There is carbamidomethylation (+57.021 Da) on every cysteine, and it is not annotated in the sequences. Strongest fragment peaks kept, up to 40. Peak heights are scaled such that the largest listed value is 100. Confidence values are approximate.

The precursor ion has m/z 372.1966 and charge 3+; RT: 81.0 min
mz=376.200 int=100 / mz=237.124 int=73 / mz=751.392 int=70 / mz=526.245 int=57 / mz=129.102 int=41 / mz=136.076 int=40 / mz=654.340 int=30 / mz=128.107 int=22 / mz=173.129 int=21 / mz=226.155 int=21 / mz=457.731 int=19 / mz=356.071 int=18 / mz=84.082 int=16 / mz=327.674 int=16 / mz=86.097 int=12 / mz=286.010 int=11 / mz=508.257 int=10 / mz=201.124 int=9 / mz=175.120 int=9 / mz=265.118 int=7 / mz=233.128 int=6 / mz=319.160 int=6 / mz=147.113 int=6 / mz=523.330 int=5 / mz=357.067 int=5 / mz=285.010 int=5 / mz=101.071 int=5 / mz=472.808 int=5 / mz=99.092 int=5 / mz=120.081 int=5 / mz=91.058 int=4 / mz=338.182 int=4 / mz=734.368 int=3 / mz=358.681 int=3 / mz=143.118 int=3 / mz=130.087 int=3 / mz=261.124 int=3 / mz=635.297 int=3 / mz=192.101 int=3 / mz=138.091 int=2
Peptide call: VTYPKGMYR
P(correct): 99%
Other candidates: none
Mods: none; Calculated mass: 1113.5641 Da; Precursor mass error: +3.5 ppm; Backbone bonds with an ion: 7 of 8; Protein match: UDP-N-acetylhexosamine pyrophosphorylase-like protein 1 (UAP1L1, Q3KQV9); Organism: Homo sapiens; Neutral mass: 1113.568 Da
Marked peaks: 175.120 y1 +R, 338.182 y2 +Y, 526.245 y4 +GM, 654.340 y5 +K, 327.674 y5^2, 751.392 y6 +P, 376.200 y6^2, 457.731 y7^2 +Y, 508.257 y8^2 +T, 201.124 b2 +VT, 319.160 y5-17^2, 734.368 y6-17, 173.129 a2, 226.155 internal PK, 233.128 internal YP-28, 237.124 internal TY-28, 261.124 internal YP, 265.118 internal TY, 84.082 Imm-K-17, 136.076 Imm-Y

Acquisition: The sample is from Homo sapiens. Recorded for this sample: material: glioblastoma cell line cells. Fragmented by HCD.